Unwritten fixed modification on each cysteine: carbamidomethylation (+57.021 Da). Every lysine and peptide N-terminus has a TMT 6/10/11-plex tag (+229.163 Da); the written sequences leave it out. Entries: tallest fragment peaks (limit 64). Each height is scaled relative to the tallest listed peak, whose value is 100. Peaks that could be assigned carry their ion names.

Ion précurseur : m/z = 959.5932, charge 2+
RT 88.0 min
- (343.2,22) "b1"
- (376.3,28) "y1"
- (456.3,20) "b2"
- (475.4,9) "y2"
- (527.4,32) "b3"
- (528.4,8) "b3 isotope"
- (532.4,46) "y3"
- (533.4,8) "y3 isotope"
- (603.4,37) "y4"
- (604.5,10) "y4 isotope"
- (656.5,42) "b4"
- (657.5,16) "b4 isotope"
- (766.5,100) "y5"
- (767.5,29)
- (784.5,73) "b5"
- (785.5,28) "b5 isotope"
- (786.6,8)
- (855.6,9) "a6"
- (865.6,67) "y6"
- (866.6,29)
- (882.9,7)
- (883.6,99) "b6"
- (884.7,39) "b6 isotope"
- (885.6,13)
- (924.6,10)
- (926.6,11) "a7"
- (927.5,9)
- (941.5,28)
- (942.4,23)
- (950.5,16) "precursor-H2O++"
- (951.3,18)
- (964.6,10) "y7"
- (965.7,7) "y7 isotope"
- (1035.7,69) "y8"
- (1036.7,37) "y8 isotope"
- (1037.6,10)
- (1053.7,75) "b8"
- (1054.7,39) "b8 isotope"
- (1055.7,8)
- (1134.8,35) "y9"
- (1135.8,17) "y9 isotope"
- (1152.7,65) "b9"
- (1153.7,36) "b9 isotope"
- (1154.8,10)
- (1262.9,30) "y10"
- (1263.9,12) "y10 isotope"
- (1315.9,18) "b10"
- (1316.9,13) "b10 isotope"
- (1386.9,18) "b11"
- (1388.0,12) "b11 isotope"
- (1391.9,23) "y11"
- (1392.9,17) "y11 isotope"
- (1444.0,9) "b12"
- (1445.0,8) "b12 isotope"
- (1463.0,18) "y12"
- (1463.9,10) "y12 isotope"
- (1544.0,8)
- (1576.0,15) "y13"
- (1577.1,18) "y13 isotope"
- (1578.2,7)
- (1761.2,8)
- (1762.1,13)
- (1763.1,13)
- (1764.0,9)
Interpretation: ILAEQVAVVYAGVK (prob. 0.99)
Modified residues: only the fixed ones; Molecular formula: C84[13C]8H154N18[15N]2O23; Monoisotopic mass: 1917.1705 Da; Precursor mass error: +0.7 ppm; Bond coverage: 13 of 13; Termini: one end was not made by the enzyme; Order not fixed by the main ion series: none

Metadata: Sample species: Synechococcus elongatus PCC 7942 = FACHB-805. The sample: strain: PCC 7942; time: dusk; extract: soluble supernatant fraction. Digestion: trypsin. Instrument: Orbitrap Fusion Lumos; fragmentation: CID. MS2 resolution: low (0.5 m/z tolerance).